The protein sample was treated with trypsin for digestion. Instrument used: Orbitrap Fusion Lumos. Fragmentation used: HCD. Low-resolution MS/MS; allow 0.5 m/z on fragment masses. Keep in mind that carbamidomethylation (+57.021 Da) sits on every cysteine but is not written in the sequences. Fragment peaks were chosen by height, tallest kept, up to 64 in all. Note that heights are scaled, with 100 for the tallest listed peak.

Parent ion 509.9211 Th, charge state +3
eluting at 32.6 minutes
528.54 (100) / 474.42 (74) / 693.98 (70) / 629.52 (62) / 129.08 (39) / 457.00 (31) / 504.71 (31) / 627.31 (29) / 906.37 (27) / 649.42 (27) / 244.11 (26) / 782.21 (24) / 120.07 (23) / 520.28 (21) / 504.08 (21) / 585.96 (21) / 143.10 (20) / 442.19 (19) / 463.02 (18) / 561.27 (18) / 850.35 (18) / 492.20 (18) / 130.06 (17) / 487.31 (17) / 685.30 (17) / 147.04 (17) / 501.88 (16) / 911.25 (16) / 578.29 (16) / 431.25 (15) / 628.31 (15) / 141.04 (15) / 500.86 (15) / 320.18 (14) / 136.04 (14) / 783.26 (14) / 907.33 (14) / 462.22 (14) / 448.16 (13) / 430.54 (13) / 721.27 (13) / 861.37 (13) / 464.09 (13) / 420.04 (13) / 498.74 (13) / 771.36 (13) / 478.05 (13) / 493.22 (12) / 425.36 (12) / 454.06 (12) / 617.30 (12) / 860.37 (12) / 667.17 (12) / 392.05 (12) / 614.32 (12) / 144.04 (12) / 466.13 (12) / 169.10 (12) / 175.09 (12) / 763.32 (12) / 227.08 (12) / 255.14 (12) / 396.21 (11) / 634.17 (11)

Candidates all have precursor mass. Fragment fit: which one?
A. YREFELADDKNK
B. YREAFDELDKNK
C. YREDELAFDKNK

Option B.

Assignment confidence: confident
Matched peaks:
y1-18 129.08
y8^2+ 504.71
b6 782.21
Imm-F 120.07
b4 520.28
y1 147.04
b7 911.25
y7^2+ or b3-18 431.25
b2 320.18
Imm-Y 136.04
b6 isotope 783.26
y7 861.37
y5 617.30
b5 667.17
b10^2+ 634.17